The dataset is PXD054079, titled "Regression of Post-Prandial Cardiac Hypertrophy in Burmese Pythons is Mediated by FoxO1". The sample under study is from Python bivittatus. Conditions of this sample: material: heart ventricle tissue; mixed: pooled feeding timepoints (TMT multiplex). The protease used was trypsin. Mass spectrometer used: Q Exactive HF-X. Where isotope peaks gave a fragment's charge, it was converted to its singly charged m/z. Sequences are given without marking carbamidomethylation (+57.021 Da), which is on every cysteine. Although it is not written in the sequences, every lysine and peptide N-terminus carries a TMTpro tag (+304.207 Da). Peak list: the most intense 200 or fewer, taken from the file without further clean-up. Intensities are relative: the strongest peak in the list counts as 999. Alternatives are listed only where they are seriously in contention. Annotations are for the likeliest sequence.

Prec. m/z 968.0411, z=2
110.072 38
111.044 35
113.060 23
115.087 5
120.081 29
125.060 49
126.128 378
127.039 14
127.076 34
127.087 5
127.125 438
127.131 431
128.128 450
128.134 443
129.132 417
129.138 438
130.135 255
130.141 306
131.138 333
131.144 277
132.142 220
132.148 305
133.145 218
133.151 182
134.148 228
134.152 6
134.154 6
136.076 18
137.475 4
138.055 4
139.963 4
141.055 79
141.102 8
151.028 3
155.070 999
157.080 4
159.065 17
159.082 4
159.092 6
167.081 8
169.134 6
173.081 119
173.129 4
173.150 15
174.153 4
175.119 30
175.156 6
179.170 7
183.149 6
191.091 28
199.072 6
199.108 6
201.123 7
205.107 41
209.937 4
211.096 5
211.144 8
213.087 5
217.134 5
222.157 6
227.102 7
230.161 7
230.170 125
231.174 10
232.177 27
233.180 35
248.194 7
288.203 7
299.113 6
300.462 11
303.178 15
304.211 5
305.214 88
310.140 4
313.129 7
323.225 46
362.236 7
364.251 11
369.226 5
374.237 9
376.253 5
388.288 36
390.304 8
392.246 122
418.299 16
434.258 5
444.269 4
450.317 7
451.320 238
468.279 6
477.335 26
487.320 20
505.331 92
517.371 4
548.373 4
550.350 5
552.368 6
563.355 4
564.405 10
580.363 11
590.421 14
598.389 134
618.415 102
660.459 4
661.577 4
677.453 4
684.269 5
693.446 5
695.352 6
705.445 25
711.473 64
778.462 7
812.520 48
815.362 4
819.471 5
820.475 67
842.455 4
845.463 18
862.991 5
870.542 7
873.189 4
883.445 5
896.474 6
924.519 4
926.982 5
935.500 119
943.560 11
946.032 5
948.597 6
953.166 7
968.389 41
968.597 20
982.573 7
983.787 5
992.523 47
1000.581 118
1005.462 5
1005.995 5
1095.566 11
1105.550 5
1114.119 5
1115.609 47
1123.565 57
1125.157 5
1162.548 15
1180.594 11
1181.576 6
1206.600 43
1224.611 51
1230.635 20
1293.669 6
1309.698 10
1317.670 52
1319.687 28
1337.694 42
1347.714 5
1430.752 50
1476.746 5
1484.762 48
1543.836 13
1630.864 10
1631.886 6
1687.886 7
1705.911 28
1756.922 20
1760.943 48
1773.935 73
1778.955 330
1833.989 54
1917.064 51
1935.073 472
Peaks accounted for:
mz,ion
451.320,y1 +K
598.389,y2 +F
711.473,y3 +L
812.520,y4 +T
943.560,y5 +M
1000.581,y6 +G
1115.609,y7 +D
1230.635,y8 +D
1317.670,y9 +S
1430.752,y10 +L
1543.836,y11 +I
392.246,b1 +S
505.331,b2 +I
618.415,b3 +L
705.445,b4 +S
820.475,b5 +D
935.500,b6 +D
992.523,b7 +G
1123.565,b8 +M
1224.611,b9 +T
1337.694,b10 +L
1484.762,b11 +F
982.573,y6-H2O
487.320,b2-H2O
1105.550,b8-H2O
1206.600,b9-H2O
1319.687,b10-H2O
364.251,a1
477.335,a2
590.421,a3
677.453,a4
1095.566,a8
1309.698,a10
1935.073,precursor
120.081,F immonium
305.214,intact tag
126.128,reporter ion
127.125,reporter ion
127.131,reporter ion
128.128,reporter ion
128.134,reporter ion
129.132,reporter ion
129.138,reporter ion
130.135,reporter ion
130.141,reporter ion
131.138,reporter ion
131.144,reporter ion
132.142,reporter ion
132.148,reporter ion
133.145,reporter ion
133.151,reporter ion
134.148,reporter ion
134.152,reporter ion
134.154,reporter ion
Proposed sequence: SILSDDGMTLFK
Probability: 0.99
Other candidates: none
Mods: only the fixed ones
Elemental formula: C74[13C]14H145N15[15N]4O26S
Calculated monoisotopic mass: 1934.0680 Da
Precursor error: -0.2 ppm
Intensity explained: 72%
Cleavages seen: 11 of 11
Protein match: Tether containing UBX domain for GLUT4 isoform X1 (ASPSCR1, A0A9F2PN57)
Organism: Python bivittatus
Order not fixed by the main ion series: none